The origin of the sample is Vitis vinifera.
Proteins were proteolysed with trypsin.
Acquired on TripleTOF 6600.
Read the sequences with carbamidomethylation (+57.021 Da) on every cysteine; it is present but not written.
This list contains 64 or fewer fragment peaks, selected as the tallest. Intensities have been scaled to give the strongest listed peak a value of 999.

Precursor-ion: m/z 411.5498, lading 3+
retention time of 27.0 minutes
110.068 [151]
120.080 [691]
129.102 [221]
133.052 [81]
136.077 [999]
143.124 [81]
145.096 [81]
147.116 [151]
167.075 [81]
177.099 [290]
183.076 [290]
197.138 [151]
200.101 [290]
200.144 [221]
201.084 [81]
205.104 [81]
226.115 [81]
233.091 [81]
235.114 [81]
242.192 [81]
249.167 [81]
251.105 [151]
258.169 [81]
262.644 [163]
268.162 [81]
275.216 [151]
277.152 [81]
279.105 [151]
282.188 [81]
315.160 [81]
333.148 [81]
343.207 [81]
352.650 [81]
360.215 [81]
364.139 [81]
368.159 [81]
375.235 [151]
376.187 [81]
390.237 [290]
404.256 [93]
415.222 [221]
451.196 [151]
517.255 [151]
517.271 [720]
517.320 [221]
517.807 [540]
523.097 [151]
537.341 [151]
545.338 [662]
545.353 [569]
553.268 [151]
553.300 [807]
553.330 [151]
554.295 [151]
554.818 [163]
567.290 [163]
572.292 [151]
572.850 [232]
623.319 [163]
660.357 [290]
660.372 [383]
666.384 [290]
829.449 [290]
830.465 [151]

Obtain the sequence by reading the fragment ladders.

A precursor at m/z 411.5498 with charge 3+ means a neutral mass of 1231.628 Da.

Stepping through the y ions from the C-terminus, beginning from water plus a proton (19.018):
y1 147.116: +128.098 = K
y2 275.216: +128.100 = K
y3 390.237: +115.021 = D
y4 553.300: +163.063 = Y
y5 666.384: +113.084 = L/I
y6 829.449: +163.065 = Y
From the last y ion to the whole peptide (MH+): 403.19 = a gap, left open

Together the steps give [gap 403.19]YLYDKK, with each open stretch written as its mass. Each L may be isoleucine.

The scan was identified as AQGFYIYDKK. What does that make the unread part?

The gap of 403.19 is AQGF, calculated 403.186.
Total: 1231.624 Da calculated, 1231.628 Da from the precursor.

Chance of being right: 99%
Peak identities:
* 136.08 = imm Y
* 553.30 = y4
* 517.27 = y8++
* 120.08 = imm F
* 183.08 = b2-NH3
* 200.10 = b2
* 390.24 = y3
* 666.38 = y5
* 829.45 = y6
* 129.10 = y1-H2O
* 415.22 = y6++
* 147.12 = y1
* 275.22 = y2
* 554.30 = y4 13C
* 572.29 = y9-H2O++
* 830.47 = y6 13C
* 277.15 = y4++
* 368.16 = internal-GFY